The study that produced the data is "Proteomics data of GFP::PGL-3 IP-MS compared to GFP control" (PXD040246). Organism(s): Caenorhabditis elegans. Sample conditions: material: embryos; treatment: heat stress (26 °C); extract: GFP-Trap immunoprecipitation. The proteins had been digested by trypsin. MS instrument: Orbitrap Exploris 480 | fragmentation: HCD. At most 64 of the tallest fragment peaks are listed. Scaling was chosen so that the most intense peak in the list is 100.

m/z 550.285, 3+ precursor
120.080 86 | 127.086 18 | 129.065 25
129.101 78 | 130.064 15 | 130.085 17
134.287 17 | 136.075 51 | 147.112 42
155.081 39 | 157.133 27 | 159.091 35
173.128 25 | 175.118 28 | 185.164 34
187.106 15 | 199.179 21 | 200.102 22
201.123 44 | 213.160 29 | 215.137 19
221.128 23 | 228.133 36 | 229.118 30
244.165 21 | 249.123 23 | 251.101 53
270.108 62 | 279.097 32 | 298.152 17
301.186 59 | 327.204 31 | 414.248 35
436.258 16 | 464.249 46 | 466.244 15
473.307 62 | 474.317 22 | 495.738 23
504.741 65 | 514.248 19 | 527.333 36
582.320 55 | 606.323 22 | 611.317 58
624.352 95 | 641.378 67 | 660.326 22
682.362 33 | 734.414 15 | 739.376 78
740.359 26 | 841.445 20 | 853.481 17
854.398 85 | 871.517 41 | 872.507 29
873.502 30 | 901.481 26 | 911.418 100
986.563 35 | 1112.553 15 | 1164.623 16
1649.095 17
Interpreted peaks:
m/z 911.418: y9
m/z 624.352: b5-NH3
m/z 120.080: imm. F
m/z 854.398: y8
m/z 739.376: y7
m/z 129.101: y1-H2O
m/z 641.378: b5
m/z 504.741: y10++
m/z 270.108: PGD internal
m/z 301.186: y3
m/z 611.317: y5
m/z 136.075: imm. Y
m/z 464.249: y4
m/z 147.112: y1
m/z 155.081: PG internal
m/z 527.333: b4
m/z 228.133: LN internal
m/z 159.091: imm. W
m/z 414.248: b3
m/z 185.164: VL-CO internal
m/z 327.204: VLN internal
m/z 213.160: VL internal
m/z 129.065: GA internal
m/z 495.738: y10-H2O++
m/z 244.165: y2
m/z 127.086: PG-CO internal
m/z 130.085: y1-NH3
m/z 298.152: b2-NH3
Match: KWVLNPGDGAFYGPK, very strong, 99%
Calculated mass: 1647.8409 Da
Explained intensity: 59%
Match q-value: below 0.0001
Protein match: Threonine--tRNA ligase, cytoplasmic (tars-1, P52709)
Order not fixed by the main ion series: K1-V3, G9-A10